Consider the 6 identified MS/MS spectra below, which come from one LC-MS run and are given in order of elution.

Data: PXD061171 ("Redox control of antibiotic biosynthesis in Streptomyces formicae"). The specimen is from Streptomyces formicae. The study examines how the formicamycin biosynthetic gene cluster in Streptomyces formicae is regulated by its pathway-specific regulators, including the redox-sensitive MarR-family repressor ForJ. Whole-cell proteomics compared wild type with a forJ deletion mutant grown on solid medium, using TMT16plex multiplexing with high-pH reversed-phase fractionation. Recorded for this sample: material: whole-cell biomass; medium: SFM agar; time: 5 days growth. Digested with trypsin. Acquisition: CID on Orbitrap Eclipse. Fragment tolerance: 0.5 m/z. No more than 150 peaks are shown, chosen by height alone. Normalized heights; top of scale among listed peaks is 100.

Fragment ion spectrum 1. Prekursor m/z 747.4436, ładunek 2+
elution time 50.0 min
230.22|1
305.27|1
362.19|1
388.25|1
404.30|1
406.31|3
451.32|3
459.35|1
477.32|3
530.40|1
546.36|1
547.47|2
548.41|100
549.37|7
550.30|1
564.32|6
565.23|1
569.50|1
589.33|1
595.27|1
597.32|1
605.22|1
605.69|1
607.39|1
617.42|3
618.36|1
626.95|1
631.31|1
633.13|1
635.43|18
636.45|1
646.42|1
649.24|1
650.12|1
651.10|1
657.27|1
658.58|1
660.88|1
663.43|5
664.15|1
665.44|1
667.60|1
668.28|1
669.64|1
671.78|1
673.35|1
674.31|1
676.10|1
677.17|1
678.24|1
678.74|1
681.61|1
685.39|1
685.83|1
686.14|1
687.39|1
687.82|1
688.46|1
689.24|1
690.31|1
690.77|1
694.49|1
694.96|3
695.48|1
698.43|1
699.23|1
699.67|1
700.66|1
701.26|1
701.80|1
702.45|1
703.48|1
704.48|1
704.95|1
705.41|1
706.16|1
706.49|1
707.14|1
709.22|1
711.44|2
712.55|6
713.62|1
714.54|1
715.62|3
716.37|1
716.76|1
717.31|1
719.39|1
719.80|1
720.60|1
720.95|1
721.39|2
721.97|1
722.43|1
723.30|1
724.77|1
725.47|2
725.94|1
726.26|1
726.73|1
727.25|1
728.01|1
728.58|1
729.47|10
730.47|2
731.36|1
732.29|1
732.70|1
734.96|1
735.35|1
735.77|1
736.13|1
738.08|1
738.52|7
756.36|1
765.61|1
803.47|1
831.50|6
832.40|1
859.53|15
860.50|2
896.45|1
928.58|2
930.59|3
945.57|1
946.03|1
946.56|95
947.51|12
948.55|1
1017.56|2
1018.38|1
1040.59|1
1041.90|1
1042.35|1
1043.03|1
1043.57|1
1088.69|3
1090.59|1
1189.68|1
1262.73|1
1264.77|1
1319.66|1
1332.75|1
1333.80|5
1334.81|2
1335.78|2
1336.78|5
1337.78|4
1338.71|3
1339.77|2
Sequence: (+304.21)-TASAPVDPK(+304.21) (secure)
Chemical formula: C54[13C]14H114N12[15N]4O20
From protein: Protein translocase subunit SecD (secD, A0A291Q484)
Protein positions: 576-584
Protein's organism: Streptomyces formicae
Residues whose order the peaks leave open: P5-V6
What each peak is:
548.41 → y2
946.56 → b7
635.43 → b4
859.53 → y5
947.51 → b7 13C
549.37 → y2 13C
738.52 → parent-H2O++
831.50 → b6
564.32 → b3
663.43 → y3
617.42 → b4-H2O
1088.69 → y8
406.31 → b1
930.59 → y6
477.32 → b2
451.32 → y1
1017.56 → y7
860.50 → y5 13C
636.45 → b4 13C
618.36 → b4-H2O 13C
832.40 → b6 13C
565.23 → b3 13C
1018.38 → y7 13C

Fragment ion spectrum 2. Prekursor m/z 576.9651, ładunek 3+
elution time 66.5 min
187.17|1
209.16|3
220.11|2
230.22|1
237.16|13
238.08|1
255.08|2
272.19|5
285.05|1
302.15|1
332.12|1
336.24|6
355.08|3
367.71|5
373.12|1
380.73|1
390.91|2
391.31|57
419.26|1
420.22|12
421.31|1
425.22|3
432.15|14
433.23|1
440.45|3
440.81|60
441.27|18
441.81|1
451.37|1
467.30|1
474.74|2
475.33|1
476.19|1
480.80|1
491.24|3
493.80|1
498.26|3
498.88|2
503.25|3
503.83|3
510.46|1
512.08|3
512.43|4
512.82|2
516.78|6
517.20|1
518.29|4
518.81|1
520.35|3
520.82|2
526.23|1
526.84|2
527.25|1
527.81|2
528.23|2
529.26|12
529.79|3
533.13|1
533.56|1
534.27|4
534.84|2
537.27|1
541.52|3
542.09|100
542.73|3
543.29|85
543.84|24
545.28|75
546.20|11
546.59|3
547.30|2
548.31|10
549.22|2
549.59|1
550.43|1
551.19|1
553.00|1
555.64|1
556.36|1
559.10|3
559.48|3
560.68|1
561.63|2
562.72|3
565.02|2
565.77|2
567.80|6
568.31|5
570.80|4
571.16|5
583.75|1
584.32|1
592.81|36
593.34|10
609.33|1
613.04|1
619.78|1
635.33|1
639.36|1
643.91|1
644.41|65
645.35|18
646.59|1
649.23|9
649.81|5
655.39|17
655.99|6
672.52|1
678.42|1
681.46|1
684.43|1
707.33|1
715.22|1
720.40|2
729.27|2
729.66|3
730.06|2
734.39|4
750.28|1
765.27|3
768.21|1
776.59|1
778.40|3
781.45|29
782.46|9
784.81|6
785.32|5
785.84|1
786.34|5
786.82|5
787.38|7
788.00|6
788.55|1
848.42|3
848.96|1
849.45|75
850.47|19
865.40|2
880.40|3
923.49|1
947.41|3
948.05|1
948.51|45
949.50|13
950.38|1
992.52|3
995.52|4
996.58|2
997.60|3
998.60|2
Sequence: (+304.21)-DAGWDVHVIC(+57.02)PR (secure)
Chemical formula: C70[13C]7H118N20[15N]2O21S
From protein: D-inositol 3-phosphate glycosyltransferase (KY5_0165c, A0A291Q0Y9)
Protein positions: 39-50
Protein's organism: Streptomyces formicae
Residues whose order the peaks leave open: P11-R12
What each peak is:
545.28 → y4
849.45 → b5
644.41 → y5
440.81 → y7++
391.31 → y6++
948.51 → b6
592.81 → b8++
781.45 → y6
850.47 → b5 13C
645.35 → y5 13C
655.39 → y11++
432.15 → y3
949.50 → b6 13C
420.22 → b1
546.20 → y4 13C
548.31 → b3
649.23 → b9++
782.46 → y6 13C
272.19 → y2
995.52 → y8
734.39 → b4
491.24 → b2
520.35 → a3
498.26 → y8++
996.58 → y8 13C
549.22 → b3 13C
421.31 → b1 13C
433.23 → y3 13C

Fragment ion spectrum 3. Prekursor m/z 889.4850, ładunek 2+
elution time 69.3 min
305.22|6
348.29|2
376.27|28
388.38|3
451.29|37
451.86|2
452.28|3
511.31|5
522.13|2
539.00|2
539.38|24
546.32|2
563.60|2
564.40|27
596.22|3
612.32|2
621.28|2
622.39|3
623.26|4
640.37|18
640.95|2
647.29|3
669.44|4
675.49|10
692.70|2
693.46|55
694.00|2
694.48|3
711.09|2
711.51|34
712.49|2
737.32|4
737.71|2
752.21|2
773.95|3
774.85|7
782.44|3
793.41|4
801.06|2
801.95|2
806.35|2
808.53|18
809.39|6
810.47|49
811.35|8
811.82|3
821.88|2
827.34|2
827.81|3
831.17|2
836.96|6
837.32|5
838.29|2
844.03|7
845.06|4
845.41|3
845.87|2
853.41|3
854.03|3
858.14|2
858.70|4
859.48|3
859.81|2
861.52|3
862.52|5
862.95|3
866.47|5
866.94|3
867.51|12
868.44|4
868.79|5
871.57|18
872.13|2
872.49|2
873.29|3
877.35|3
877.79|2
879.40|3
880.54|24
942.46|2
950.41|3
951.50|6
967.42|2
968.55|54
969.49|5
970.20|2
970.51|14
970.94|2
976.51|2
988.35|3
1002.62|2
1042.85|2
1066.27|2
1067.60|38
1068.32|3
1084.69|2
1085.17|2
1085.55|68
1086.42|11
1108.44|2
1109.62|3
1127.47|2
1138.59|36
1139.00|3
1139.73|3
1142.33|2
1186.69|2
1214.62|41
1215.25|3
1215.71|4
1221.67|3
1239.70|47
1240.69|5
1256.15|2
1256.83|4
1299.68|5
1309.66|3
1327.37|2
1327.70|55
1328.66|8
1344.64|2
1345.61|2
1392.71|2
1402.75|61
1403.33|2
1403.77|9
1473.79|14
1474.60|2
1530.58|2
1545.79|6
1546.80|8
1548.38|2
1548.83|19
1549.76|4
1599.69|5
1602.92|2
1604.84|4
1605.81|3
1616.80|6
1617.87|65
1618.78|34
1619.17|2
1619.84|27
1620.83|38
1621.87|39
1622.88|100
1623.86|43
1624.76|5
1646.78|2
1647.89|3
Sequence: (+304.21)-AYTAVC(+57.02)DELK(+304.21) (secure)
Chemical formula: C66[13C]14H130N14[15N]4O24S
From protein: Uncharacterized protein (KY5_6407c, A0A291QJ05)
Protein positions: 407-416
Protein's organism: Streptomyces formicae
Residues whose order the peaks leave open: none
What each peak is:
1085.55 → b7
1402.75 → y9
693.46 → y3
1327.70 → b9
968.55 → y5
810.47 → b5
1239.70 → y8
1214.62 → b8
1067.60 → y6
451.29 → y1
1138.59 → y7
711.51 → b4
376.27 → b1
564.40 → y2
539.38 → b2
880.54 → parent-H2O++
640.37 → b3
808.53 → y4
970.51 → b6
1086.42 → b7 13C
675.49 → y3-H2O
811.35 → b5 13C
1328.66 → b9 13C
809.39 → y4 13C
951.50 → y5-NH3
969.49 → y5 13C
1299.68 → a9
511.31 → a2
1240.69 → y8 13C
1309.66 → b9-H2O
1221.67 → y8-H2O
622.39 → b3-H2O
712.49 → b4 13C
348.29 → a1

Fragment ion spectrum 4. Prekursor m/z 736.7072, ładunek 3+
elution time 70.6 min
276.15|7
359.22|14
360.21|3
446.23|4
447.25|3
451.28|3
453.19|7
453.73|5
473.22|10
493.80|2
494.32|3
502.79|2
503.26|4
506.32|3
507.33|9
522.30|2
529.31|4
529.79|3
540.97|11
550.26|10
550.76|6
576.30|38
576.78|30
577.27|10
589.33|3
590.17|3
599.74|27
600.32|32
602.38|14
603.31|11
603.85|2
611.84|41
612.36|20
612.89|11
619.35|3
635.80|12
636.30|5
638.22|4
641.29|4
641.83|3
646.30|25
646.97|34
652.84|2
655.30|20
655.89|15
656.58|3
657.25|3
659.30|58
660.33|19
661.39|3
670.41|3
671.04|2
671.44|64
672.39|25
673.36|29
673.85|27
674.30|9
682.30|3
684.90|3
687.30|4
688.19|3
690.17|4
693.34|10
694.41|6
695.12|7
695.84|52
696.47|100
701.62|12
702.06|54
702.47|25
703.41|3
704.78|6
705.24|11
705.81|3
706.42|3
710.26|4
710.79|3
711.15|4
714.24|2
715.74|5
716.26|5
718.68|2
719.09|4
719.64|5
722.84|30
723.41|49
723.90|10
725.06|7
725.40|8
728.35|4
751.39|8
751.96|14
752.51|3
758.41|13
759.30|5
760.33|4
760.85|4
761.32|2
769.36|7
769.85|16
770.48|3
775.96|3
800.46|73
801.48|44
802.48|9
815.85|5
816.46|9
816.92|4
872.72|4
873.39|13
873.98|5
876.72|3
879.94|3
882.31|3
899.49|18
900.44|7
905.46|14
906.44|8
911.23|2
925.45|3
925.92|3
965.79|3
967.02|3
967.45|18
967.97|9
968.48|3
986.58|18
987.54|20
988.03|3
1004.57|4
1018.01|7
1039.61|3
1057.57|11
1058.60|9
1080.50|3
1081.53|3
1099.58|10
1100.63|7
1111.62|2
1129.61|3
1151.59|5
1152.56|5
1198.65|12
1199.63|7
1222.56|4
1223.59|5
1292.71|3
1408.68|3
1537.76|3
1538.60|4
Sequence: (+304.21)-AMWGSDQAASVEPQGLTR (probable)
Chemical formula: C88[13C]7H151N25[15N]2O31S
From protein: N-acetylneuraminate synthase (KY5_4998, A0A291QES1)
Protein positions: 249-266
Protein's organism: Streptomyces formicae
Residues whose order the peaks leave open: A1-M2, G4-Q7, P13-Q14, G15-L16, T17-R18
What each peak is:
800.46 → y7
671.44 → y6
695.84 → b11-H2O++
801.48 → y7 13C
611.84 → b9++
576.30 → b8++
646.30 → b10-H2O++
672.39 → y6 13C
655.30 → b10++
986.58 → y9
899.49 → y8
967.45 → b16++
769.85 → b12++
758.41 → y15++
705.24 → b11++
540.97 → b7++
1057.57 → y10
693.34 → b3
507.33 → b2
900.44 → y8 13C
276.15 → y2
694.41 → b3 13C
1151.59 → b8
446.23 → y4
1222.56 → b9
1080.50 → b7
1408.68 → b11
1537.76 → b12

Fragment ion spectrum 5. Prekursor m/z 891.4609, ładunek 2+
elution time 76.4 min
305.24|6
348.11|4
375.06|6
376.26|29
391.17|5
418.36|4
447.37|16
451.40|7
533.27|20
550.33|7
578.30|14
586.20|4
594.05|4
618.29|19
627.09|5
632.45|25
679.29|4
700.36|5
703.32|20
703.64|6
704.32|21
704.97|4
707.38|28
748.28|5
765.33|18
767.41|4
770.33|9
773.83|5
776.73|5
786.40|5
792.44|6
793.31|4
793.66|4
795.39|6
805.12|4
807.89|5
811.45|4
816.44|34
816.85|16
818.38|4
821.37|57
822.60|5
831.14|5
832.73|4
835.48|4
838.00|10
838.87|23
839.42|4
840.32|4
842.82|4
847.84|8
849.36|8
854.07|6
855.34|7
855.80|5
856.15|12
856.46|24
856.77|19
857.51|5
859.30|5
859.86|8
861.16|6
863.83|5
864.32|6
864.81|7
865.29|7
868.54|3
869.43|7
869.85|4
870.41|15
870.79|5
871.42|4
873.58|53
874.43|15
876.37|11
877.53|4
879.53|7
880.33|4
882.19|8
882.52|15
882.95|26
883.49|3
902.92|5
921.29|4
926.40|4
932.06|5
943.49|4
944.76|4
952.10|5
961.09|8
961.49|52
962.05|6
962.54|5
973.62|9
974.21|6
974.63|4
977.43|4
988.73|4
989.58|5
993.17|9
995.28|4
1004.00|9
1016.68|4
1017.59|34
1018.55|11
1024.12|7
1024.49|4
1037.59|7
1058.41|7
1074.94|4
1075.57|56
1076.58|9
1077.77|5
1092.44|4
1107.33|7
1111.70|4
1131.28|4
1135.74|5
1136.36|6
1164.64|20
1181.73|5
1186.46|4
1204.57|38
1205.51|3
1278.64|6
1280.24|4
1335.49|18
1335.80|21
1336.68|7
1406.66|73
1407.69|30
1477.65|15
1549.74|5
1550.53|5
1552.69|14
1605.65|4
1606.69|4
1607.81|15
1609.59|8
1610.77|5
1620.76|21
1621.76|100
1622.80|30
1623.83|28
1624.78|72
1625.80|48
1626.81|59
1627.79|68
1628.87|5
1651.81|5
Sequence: (+304.21)-AAMENPVFNEISR (secure)
Chemical formula: C71[13C]7H125N19[15N]2O24S
From protein: serine-type D-Ala-D-Ala carboxypeptidase (KY5_3489c, A0A291QAI1)
Protein positions: 791-803
Protein's organism: Streptomyces formicae
Residues whose order the peaks leave open: P6-V7, E10-S12
What each peak is:
1406.66 → y12
821.37 → b5
1075.57 → y9
961.49 → y8
1204.57 → y10
1017.59 → b7
376.26 → b1
707.38 → b4
1164.64 → b8
618.29 → y5
765.33 → y6
447.37 → b2
1607.81 → b12
882.52 → parent-H2O++
578.30 → b3
1018.55 → b7 13C
1076.58 → y9 13C
550.33 → a3
1278.64 → b9
989.58 → a7
943.49 → y8-H2O
679.29 → a4
1205.51 → y10 13C

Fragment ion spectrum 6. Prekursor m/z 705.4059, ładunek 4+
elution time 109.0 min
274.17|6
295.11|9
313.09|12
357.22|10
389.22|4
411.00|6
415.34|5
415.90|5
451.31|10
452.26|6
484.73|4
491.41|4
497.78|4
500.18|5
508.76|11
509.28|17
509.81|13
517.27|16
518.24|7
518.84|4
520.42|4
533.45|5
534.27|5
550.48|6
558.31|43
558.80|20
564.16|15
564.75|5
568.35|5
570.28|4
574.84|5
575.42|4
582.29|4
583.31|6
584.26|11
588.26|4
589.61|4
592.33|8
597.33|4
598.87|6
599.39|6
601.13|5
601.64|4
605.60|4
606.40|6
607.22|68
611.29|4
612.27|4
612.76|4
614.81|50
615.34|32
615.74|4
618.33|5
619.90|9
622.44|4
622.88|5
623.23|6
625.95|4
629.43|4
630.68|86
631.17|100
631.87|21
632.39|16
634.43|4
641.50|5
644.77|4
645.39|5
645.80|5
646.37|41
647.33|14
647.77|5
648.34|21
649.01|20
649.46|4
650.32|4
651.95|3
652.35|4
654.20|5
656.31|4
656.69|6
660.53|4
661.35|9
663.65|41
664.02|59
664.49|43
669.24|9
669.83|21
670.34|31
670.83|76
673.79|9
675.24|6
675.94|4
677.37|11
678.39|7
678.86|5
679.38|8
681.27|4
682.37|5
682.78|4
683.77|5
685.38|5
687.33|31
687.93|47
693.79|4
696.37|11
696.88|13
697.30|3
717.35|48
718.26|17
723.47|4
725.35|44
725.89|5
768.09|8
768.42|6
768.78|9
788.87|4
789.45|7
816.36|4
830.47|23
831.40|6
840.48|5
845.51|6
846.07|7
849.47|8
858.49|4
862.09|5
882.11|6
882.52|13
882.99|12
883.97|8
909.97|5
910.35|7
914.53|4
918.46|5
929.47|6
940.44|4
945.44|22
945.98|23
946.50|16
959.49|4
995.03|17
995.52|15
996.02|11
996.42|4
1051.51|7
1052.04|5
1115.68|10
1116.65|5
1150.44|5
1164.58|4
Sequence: (+304.21)-VAVLSDIHGVLPALEAVLAEQDVR (secure)
Chemical formula: C120[13C]7H213N31[15N]2O38
From protein: Metallophosphoesterase (KY5_3643, A0A291QAE4)
Protein positions: 5-28
Protein's organism: Streptomyces formicae
Residues whose order the peaks leave open: V1-A16, V23-R24
What each peak is:
717.35 → y6
646.37 → y5
830.47 → y7
945.44 → b16++
648.34 → b10++ or y12-H2O++
995.03 → b17++
718.26 → y6 13C
517.27 → y4
647.33 → y5 13C
518.24 → y4 13C
831.40 → y7 13C
929.47 → y8
274.17 → y2
389.22 → y3